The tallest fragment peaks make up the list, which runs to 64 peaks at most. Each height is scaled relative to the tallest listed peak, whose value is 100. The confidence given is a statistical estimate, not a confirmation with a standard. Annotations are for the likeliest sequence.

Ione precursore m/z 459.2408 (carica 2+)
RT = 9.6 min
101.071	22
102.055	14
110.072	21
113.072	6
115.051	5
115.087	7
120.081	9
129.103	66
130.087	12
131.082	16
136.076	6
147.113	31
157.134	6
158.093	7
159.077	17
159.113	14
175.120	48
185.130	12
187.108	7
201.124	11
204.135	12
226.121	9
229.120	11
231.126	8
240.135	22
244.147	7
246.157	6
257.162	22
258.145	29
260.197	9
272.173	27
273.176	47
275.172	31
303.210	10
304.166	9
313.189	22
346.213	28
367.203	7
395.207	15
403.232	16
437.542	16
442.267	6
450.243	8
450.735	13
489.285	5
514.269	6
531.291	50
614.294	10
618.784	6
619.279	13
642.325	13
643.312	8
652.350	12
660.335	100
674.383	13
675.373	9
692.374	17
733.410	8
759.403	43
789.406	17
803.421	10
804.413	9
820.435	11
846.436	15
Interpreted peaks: {"101.071": "immonium Q", "102.055": "immonium E", "131.082": "a2+", "158.093": "y1-NH3+", "159.077": "b2+", "175.120": "y1+", "240.135": "b3-H2O+", "258.145": "b3+", "304.166": "y2+", "403.232": "y3+", "514.269": "y4-NH3+", "531.291": "y4+", "642.325": "y5-H2O+", "643.312": "y5-NH3+", "660.335": "y5+", "759.403": "y6+", "846.436": "y7+"}
Candidate: ASVEQVER (0.99)
Elemental formula: C37H64N12O15
Theoretical neutral mass: 916.4614 Da
Error: +6.1 ppm
Intensity explained: 39%
Protein: Methyl-accepting chemotaxis protein (DVU_0094, Q72FW9)
Location: 618-625
Species: Nitratidesulfovibrio vulgaris

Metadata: Species in the dataset: Nitratidesulfovibrio vulgaris str. Hildenborough and Methanococcus maripaludis S2. Sample details: material: whole cells; medium: CCMA medium, anaerobic, 37 °C; time: stationary phase. Proteins were cut into peptides with trypsin. Spectra were acquired by HCD fragmentation; the instrument was Orbitrap Exploris 480.